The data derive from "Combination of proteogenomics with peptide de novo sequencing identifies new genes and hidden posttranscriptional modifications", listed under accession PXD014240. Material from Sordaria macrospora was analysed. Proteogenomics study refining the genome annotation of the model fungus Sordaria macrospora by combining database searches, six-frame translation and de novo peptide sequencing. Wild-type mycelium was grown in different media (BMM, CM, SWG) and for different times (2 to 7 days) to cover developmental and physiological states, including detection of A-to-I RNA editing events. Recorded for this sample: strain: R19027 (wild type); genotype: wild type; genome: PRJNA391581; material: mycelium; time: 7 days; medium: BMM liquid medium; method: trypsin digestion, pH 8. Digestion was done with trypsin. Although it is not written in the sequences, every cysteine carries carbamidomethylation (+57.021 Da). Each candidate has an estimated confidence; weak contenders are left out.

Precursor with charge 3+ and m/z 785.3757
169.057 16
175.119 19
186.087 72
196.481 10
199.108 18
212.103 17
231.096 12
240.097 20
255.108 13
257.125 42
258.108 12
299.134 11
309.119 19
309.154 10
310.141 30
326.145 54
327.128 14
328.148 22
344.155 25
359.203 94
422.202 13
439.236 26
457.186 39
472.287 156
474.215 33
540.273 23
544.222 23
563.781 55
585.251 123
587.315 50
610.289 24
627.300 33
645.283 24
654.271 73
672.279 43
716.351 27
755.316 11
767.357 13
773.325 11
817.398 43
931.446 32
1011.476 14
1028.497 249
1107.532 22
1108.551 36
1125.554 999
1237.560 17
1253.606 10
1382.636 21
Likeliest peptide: ANASITSPTEEQPPNTEDLPSR
Est. probability: 99%
Close rivals: nothing close
Modifications: none | Molecular formula: C97H156N28O40 | Precursor error: +0.8 ppm | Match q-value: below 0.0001 | Protein: Gelsolin (SMACR_02222, A0A8S8ZRN0) | Organism: Sordaria macrospora | Precursor neutral mass: 2353.105 Da | Order not fixed by the main ion series: A1-N2, I5-E10, P20-S21
Fragment assignments:
y10	1125.55
y9	1028.50
y4	472.29
PTEEQ internal	585.25
y3	359.20
PPNTED internal	654.27
b2	186.09
b4-H2O	326.15
y5	587.32
y7	817.40
b3	257.13
y11²⁺	627.30
y8	931.45
PTE-H2O internal	310.14
y6	716.35
b4	344.16
b6-H2O	540.27
PTE internal	328.15
y10-H2O	1107.53
y12	1382.64
b3-NH3	240.10
y1	175.12
PT internal	199.11
PN internal	212.10
y9-NH3	1011.48
b4-NH3	327.13
TE internal	231.10
EQ internal	258.11
PPN internal	309.15
y11	1253.61